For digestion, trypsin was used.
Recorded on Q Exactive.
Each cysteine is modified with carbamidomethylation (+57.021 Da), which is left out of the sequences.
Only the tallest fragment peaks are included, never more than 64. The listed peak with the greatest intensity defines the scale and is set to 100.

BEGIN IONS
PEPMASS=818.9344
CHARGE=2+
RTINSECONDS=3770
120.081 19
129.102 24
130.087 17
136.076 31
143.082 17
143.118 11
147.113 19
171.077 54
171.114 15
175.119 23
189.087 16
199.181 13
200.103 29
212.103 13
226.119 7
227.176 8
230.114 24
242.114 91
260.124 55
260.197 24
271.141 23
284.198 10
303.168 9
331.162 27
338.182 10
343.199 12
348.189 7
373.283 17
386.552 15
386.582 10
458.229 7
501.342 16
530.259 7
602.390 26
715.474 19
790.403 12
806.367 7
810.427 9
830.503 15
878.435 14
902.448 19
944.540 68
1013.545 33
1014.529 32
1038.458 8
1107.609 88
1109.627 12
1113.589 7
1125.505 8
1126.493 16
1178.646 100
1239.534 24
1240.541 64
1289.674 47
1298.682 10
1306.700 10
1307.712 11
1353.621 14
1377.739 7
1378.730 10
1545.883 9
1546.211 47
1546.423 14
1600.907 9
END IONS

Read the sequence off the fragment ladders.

The precursor appears at m/z 818.9344 with charge 2+; its neutral mass is 1635.854 Da.

For the y series, read from the C-terminus and start from water plus a proton (19.018):
y1 147.113: +128.095 = K
y2 260.197: +113.084 = L/I
y3 373.283: +113.086 = L/I
y4 501.342: +128.059 = Q
y5 602.390: +101.048 = T
y6 715.474: +113.084 = L/I
y7 830.503: +115.029 = D
y8 944.540: +114.037 = N
y9 1107.609: +163.069 = Y
y10 1178.646: +71.037 = A
y11 1306.700: +128.054 = Q
y12 1377.739: +71.039 = A
Last y ion to whole peptide (MH+): 259.12 = a gap that may be K + M (this step gives no order)

Here is the b series, read from the N-terminus and starting from a proton (1.007):
b2 189.087: +188.080 = a gap that may be G + M, or S + T (this step gives no order)
b3 260.124: +71.037 = A
b4 331.162: +71.038 = A
b6 530.259: +199.097 = a gap that may be A + Q (this step gives no order)

Result: [188.080]AAQAYNDLTQLLK, incomplete where a mass is shown. L stands for leucine or isoleucine, which have the same mass.

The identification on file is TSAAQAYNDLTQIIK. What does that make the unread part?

The gap of 188.080 is TS, calculated 188.080.
The peptide's calculated mass is 1635.847 Da.

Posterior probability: 99%
Annotation: y(1) at 147.11, y(2) at 260.20, y(3) at 373.28, y(4) at 501.34, y(5) at 602.39, y(6) at 715.47, y(7) at 830.50, y(8) at 944.54, y(9) at 1107.61, y(10) at 1178.65, y(11) at 1306.70, y(12) at 1377.74, b(2) at 189.09, b(3) at 260.12, b(4) at 331.16, b(6) at 530.26, y(1)-H2O at 129.10, y(1)-NH3 at 130.09, y(11)-NH3 at 1289.67, b(2)-H2O at 171.08, b(3)-H2O at 242.11, a(4) at 303.17, p-NH3^2 at 810.43, int(AA) at 143.08, int(II-CO) at 199.18, int(AQ) at 200.10, int(TQ-H2O) at 212.10, int(II) at 227.18, int(TQ) at 230.11, int(AAQ) at 271.14, int(LTQ) at 343.20, int(DLTQ) at 458.23, immonium Y at 136.08, y(11) M+1 at 1307.71